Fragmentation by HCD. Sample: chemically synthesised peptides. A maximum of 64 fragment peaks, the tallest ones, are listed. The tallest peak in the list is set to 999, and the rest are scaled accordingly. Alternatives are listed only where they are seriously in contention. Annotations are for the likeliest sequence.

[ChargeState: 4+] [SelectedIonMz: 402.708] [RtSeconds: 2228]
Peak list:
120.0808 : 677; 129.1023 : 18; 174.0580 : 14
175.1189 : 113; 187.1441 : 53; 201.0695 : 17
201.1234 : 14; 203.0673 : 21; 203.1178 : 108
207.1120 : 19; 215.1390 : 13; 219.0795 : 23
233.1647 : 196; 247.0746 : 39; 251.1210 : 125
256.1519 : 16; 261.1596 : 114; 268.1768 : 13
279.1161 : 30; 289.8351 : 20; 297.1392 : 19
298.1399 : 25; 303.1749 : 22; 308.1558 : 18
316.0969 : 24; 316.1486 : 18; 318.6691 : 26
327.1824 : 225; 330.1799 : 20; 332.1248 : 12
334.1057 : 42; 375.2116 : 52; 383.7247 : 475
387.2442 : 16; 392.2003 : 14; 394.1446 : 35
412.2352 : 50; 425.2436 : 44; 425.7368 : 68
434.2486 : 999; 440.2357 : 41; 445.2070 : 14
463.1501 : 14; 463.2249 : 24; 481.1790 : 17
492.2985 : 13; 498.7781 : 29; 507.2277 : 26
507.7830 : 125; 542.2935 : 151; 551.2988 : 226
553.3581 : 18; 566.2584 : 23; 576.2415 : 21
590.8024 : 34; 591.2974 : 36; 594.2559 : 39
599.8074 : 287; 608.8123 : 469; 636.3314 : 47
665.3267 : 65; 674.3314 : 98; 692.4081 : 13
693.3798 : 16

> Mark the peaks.
ion	m/z
y1+ +R	175.12
y2+ +Q	303.17
y3+ +H	440.24
y5++ +GR	327.18
y6++ +L	383.72
y6+++	256.15
y7++ +T	434.25
y7+++	289.84
y8++ +F	507.78
y9++ +S	551.30
y10++ +D	608.81
y11++ +M	674.33
b2+ +LF	261.16
b3+ +M	392.20
b4+ +D	507.23
b5+ +S	594.26
y5-NH3+	636.33
y5-NH3++	318.67
y6-NH3++	375.21
y7-H2O++	425.24
y7-NH3++	425.74
y8-H2O++	498.78
y9-H2O++	542.29
y10-H2O++	599.81
y11-H2O++	665.33
a2+	233.16
int. TL-CO	187.14
int. DS	203.07
int. TL	215.14
int. MD-CO	219.08
int. MD	247.07
int. FM-CO	251.12
int. FM	279.12
int. MDS-H2O	316.10
int. MDS	334.11
int. FMD	394.14
imm F	120.08

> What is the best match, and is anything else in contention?
1. LFMDSFTLGRHQR (confident)

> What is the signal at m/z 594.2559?
Ion b5+ is the peak at m/z 594.2559: the first 5 residues (LFMDS), charge 1+.